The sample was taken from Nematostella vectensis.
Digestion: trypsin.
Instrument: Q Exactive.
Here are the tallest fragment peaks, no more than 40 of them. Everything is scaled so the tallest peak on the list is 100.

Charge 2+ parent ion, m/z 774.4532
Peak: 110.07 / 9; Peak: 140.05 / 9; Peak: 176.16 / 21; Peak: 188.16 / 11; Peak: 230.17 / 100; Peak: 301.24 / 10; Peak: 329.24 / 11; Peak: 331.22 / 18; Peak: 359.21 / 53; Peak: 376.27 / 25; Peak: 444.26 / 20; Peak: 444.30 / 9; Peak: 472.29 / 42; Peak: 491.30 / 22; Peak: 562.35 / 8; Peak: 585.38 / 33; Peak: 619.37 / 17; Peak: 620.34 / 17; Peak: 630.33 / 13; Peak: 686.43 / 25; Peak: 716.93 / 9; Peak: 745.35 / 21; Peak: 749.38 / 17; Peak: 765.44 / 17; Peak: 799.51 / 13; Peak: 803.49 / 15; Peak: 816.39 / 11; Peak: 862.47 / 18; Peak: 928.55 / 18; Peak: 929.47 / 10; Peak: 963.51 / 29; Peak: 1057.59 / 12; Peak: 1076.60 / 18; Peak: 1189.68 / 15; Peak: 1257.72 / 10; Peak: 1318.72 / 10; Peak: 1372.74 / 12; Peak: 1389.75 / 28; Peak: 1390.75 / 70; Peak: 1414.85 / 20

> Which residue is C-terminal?
Aspartate, written D.

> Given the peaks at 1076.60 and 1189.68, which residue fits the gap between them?
The match is leucine or isoleucine (L/I): gap 113.08, residue mass 113.08.

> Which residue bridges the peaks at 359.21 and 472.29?
The gap equals 113.08 and corresponds to leucine or isoleucine (L/I), which has a residue mass of 113.08.

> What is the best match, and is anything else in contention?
{"[TMT6plex]-ELLTLEEK[TMT6plex]D": "99%"}

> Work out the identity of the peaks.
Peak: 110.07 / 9 ?; Peak: 140.05 / 9 ?; Peak: 176.16 / 21 ?; Peak: 188.16 / 11 ?; Peak: 230.17 / 100 whole tag; Peak: 301.24 / 10 ?; Peak: 329.24 / 11 ?; Peak: 331.22 / 18 a(1); Peak: 359.21 / 53 b(1); Peak: 376.27 / 25 ?; Peak: 444.26 / 20 ?; Peak: 444.30 / 9 a(2); Peak: 472.29 / 42 b(2); Peak: 491.30 / 22 y(2); Peak: 562.35 / 8 ?; Peak: 585.38 / 33 b(3); Peak: 619.37 / 17 ?; Peak: 620.34 / 17 y(3); Peak: 630.33 / 13 ?; Peak: 686.43 / 25 b(4); Peak: 716.93 / 9 ?; Peak: 745.35 / 21 ?; Peak: 749.38 / 17 y(4); Peak: 765.44 / 17 prec-H2O++; Peak: 799.51 / 13 b(5); Peak: 803.49 / 15 ?; Peak: 816.39 / 11 ?; Peak: 862.47 / 18 y(5); Peak: 928.55 / 18 b(6); Peak: 929.47 / 10 ?; Peak: 963.51 / 29 y(6); Peak: 1057.59 / 12 b(7); Peak: 1076.60 / 18 y(7); Peak: 1189.68 / 15 y(8); Peak: 1257.72 / 10 ?; Peak: 1318.72 / 10 ?; Peak: 1372.74 / 12 ?; Peak: 1389.75 / 28 ?; Peak: 1390.75 / 70 ?; Peak: 1414.85 / 20 b(8)